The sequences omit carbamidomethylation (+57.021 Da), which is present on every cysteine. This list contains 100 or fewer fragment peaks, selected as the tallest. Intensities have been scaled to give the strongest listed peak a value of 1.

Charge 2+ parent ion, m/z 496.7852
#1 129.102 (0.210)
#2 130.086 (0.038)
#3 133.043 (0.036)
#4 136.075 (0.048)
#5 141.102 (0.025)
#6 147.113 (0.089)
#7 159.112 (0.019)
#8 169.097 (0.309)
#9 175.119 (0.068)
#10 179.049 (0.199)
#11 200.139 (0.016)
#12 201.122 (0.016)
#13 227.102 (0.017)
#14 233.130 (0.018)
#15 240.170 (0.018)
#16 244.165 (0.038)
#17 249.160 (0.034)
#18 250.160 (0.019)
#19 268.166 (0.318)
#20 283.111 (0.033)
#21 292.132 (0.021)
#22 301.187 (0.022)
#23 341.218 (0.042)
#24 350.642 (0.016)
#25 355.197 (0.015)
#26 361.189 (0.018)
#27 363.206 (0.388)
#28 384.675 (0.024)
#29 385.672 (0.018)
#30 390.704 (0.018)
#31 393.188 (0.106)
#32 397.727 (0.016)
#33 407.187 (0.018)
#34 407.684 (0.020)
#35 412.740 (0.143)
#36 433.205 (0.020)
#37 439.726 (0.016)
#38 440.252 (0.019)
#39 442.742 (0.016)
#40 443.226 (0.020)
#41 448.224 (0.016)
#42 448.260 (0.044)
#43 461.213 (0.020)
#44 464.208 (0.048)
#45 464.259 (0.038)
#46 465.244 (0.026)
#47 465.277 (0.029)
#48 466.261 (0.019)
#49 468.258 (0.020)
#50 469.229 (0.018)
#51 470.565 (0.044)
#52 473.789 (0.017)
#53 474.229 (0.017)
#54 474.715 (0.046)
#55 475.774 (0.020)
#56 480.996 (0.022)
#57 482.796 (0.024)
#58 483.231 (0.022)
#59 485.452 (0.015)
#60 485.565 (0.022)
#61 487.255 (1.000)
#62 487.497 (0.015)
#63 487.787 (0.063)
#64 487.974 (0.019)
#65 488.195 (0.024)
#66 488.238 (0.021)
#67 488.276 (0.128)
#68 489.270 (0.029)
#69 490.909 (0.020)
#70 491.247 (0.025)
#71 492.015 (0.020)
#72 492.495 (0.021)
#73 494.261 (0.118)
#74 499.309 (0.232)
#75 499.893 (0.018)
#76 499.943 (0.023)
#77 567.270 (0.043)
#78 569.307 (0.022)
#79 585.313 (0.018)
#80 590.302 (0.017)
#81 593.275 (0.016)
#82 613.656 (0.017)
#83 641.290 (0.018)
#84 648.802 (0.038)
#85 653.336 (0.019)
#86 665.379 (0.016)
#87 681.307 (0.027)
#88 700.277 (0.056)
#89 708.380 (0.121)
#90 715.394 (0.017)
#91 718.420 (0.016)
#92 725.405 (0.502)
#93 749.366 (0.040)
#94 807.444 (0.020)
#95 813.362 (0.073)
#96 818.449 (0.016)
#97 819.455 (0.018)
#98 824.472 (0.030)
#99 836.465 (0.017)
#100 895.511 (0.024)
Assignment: PAVPEPRAR (95%)
PTMs: none
Elemental formula: C43H73N15O12
Precursor mass error: -0.5 ppm
Matched intensity: 42%
Cleavages seen: 5 of 8
Peaks accounted for:
- y1, 175.119
- y4, 499.309
- y4^2, 250.160
- y6, 725.405
- y6^2, 363.206
- y7, 824.472
- y7^2, 412.740
- y8, 895.511
- y8^2, 448.260
- b2, 169.097
- b3, 268.166
- b5, 494.261
- b8, 818.449
- y6-17, 708.380
- y7-17, 807.444
- a2, 141.102
- a3, 240.170
- parent-17^2, 488.276
- int PE, 227.102

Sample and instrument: The sample: run type: standard. The method of fragmentation was HCD. These are synthetic peptides, not a digest.